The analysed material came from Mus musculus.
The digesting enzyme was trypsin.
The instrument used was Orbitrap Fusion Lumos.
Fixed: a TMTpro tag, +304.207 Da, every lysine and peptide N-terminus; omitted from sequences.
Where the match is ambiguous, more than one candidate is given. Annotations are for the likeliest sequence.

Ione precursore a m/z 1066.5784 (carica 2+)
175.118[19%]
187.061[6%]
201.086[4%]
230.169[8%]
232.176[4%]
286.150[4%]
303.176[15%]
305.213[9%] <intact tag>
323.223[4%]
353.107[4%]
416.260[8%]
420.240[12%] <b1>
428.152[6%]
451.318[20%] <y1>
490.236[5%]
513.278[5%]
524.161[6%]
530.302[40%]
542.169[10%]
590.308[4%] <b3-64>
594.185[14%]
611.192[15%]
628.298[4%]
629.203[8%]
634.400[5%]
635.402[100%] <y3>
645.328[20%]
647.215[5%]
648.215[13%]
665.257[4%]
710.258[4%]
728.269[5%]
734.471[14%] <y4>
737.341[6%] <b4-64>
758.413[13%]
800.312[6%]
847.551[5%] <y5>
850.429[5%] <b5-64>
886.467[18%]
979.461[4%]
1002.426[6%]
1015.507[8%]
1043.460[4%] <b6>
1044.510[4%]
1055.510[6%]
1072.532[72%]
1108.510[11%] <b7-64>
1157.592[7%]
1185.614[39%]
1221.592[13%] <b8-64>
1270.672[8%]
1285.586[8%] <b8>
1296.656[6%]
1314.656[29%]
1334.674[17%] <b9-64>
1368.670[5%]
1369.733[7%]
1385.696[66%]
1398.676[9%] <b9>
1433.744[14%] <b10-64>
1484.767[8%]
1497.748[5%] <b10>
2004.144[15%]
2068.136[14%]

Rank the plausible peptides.
DSM[Oxidation]M[Oxidation]IEELLVPSK (0.99)

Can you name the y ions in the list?
y1, y3, y4 and y5.